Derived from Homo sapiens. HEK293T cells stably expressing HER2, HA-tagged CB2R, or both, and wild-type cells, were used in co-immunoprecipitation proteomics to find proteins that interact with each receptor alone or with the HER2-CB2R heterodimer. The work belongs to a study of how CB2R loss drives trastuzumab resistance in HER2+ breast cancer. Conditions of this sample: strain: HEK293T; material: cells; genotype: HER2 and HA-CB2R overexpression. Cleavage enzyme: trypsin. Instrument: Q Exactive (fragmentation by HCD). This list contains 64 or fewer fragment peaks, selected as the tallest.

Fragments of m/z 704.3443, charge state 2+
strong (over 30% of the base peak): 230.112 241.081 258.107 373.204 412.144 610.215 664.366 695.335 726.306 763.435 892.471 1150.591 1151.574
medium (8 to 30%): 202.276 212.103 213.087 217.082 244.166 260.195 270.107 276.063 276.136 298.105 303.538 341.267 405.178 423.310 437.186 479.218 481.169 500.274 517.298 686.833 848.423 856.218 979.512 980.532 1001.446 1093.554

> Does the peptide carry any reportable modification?
None to report.

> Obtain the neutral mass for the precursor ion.
Multiplying (m/z − 1.00728) by 2 gives a neutral mass of 1406.674 Da.

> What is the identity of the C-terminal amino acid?
Lysine, K.

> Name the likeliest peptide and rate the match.
QEGGGSEVFQELK
Probability: 99%

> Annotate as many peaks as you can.
217.082 internal-SE | 230.112 a_2 | 241.081 b_2-NH3 | 258.107 b_2 | 260.195 y_2 | 276.136 internal-FQ | 298.105 b_3-NH3 | 405.178 internal-FQE | 412.144 b_5-NH3 | 500.274 y_4-NH3 | 517.298 y_4 | 664.366 y_5 | 695.335 p-H2O^2 | 726.306 b_8-H2O | 763.435 y_6 | 892.471 y_7 | 979.512 y_8 | 1001.446 b_10-H2O | 1093.554 y_10 | 1150.591 y_11

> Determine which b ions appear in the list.
b2.

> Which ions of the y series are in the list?
y2, y4, y5, y6, y7, y8, y10 and y11.